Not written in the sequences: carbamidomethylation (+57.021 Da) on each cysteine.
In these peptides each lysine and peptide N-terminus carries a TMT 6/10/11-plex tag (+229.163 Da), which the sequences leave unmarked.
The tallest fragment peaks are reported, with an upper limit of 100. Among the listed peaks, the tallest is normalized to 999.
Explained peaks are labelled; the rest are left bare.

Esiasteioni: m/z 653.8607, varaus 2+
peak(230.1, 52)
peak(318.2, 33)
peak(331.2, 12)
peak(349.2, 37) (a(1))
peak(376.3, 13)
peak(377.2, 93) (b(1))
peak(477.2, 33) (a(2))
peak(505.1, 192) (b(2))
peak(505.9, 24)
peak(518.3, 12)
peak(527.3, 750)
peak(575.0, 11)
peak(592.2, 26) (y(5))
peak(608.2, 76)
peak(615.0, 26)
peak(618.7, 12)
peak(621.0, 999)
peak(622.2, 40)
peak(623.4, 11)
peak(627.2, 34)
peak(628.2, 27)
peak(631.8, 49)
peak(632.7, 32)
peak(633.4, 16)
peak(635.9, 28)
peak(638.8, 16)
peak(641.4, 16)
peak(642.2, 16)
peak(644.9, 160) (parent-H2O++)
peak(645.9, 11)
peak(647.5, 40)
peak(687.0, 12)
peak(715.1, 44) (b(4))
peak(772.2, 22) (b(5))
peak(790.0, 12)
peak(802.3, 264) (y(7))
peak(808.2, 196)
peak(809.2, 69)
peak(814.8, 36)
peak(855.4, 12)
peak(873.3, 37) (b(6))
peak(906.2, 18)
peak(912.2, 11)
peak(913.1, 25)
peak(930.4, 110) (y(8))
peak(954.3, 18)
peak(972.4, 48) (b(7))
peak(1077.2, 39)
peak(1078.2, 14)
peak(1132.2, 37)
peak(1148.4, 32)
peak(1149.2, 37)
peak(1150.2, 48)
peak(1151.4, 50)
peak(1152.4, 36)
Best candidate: FQPLGTVCR
Assignment confidence: very strong, 99%
Monoisotopic mass: 1305.7066 Da
Precursor mass error: +0.2 ppm
Backbone bonds with an ion: 6 of 8
From protein: Disintegrin and metalloproteinase domain-containing protein 22 (Adam22, Q9R1V6)
Position in protein: 494-502
Taxon: Mus musculus
Observed mass: 1305.707 Da
Order not shown by the fragments: P3-L4, C8-R9

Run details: The biological material was derived from Mus musculus. The digesting enzyme was trypsin. For these spectra the fragmentation method was CID. Expect fragment mass errors of up to 0.5 m/z.